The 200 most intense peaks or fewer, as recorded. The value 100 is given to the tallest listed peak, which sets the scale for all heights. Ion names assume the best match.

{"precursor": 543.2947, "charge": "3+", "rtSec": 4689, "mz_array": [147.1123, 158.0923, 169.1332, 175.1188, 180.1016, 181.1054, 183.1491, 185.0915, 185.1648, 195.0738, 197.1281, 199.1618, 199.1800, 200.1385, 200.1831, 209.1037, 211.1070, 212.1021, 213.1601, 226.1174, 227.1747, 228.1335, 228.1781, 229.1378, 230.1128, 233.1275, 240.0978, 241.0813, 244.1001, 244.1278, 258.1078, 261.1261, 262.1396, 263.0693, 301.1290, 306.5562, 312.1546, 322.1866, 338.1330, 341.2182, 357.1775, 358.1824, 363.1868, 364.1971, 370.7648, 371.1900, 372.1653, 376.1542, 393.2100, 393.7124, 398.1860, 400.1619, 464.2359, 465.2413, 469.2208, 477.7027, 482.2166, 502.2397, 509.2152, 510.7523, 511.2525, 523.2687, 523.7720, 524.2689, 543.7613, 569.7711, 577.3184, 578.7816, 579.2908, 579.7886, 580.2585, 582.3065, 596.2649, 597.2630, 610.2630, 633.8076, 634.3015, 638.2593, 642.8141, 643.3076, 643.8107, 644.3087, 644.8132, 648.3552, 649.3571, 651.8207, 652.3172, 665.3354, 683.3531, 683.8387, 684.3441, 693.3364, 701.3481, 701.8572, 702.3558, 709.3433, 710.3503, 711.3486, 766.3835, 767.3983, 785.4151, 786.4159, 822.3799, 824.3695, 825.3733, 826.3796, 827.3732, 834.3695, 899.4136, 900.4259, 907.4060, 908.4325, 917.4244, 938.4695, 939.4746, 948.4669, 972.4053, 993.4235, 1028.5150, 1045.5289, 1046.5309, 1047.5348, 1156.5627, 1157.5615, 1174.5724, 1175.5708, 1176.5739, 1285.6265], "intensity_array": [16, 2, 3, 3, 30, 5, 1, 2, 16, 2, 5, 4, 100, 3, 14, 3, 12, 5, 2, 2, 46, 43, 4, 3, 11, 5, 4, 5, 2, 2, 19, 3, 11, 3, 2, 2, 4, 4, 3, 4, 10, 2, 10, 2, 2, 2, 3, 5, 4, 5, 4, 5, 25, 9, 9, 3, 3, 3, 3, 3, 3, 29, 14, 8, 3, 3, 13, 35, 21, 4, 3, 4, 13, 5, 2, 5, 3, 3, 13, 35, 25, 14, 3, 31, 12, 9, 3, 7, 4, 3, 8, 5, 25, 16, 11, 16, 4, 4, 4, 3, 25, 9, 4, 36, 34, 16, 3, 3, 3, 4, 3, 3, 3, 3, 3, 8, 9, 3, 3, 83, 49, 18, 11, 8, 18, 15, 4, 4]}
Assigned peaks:
- 147.11: y(1)
- 262.14: y(2)
- 363.19: y(3)
- 464.24: y(4)
- 577.32: y(5)
- 648.36: y(6)
- 785.42: y(7)
- 393.21: y(7)(2+)
- 1045.53: y(9)
- 523.27: y(9)(2+)
- 1174.57: y(10)
- 651.82: y(11)(2+)
- 701.35: y(12)(2+)
- 227.17: b(2)
- 244.13: y(2)-18
- 767.40: y(7)-18
- 1156.56: y(10)-18
- 578.78: y(10)-18(2+)
- 642.81: y(11)-18(2+)
- 643.31: y(11)-17(2+)
- 199.18: a(2)
- 185.16: int. LV-28
- 200.14: int. VQ-28
- 209.10: int. HA
- 213.16: int. LV
- 228.13: int. VQ
- 230.11: int. QE-28
- 240.10: int. QE-18
- 258.11: int. QE
- 301.13: int. YH
- 341.22: int. LVQ
- 357.18: int. VQE
- 372.17: int. YHA
- 469.22: int. PYHA
- 582.31: int. PYHAI
- 683.35: int. PYHAIT
- 200.18: a(2) 13C
- 228.18: b(2) 13C
- 229.14: int. VQ 13C
- 358.18: int. VQE 13C
- 465.24: y(4) 13C
- 523.77: y(9)(2+) 13C
- 524.27: y(9)(2+) 13C2
- 643.81: y(11)-17(2+) 13C
- 644.31: y(11)-17(2+) 13C2
- 644.81: y(11)-17(2+) 13C3
- 649.36: y(6) 13C
- 652.32: y(11)(2+) 13C
- 786.42: y(7) 13C
- 1046.53: y(9) 13C
- 1047.53: y(9) 13C2
- 1157.56: y(10)-18 13C
- 1175.57: y(10) 13C
- 1176.57: y(10) 13C2
Peptide: LLVQEPYHAITTDK - confident, 99%
PTMs: none
Formula: C74H118N18O23
Precursor error: +0.3 ppm
Explained intensity: 67%
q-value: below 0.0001
Precursor neutral mass: 1626.862 Da
Residues whose order the peaks leave open: P6-Y7
Probable second peptide in the scan: LM[Oxidation]DLNC[Carbamidomethyl]FR/2 at m/z 542.75, with y(1) 175.12, b(2) 261.13, y(2) 322.19, b(3) 376.15, y(3) 482.22, y(5) 709.34, y(6) 824.37

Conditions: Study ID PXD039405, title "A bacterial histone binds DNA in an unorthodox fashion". Conditions of this sample: organism: Bdellovibrio bacteriovorus; material: cells; extract: whole cell extract; method: Q Exactive, HCD, 120 min gradient. The peptides come from proteins digested with trypsin. The method of fragmentation was HCD.